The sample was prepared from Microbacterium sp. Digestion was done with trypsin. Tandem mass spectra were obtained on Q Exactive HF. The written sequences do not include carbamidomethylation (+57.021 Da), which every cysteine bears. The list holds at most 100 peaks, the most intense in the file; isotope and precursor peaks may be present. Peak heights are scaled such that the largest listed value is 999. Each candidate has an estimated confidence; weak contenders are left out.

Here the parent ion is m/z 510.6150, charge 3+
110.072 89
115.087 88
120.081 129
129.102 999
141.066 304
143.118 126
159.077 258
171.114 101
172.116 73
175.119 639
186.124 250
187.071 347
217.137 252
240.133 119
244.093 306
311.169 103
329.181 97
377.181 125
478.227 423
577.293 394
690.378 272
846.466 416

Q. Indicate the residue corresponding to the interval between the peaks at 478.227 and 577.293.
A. The residue matching the gap of 99.066 is valine (V), residue mass 99.068.

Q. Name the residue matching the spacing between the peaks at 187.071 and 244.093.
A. The interval measures 57.022 and matches glycine (G), residue mass 57.021.

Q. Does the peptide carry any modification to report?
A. No, none to report.

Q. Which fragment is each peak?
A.
y1 +R: 175.12
y3 +SD: 377.18
y4 +T: 478.23
y5 +V: 577.29
y6 +I: 690.38
y8 +GV: 846.47
b2 +AD: 187.07
b3 +G: 244.09
a2: 159.08
int. GL-CO: 143.12
int. GL: 171.11
int. GK: 186.12

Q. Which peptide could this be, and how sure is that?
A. ADGLAAGKGVIVTSDR, probability 0.99

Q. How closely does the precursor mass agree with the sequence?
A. The mass error is +1.5 ppm, as the calculated m/z is 510.6142.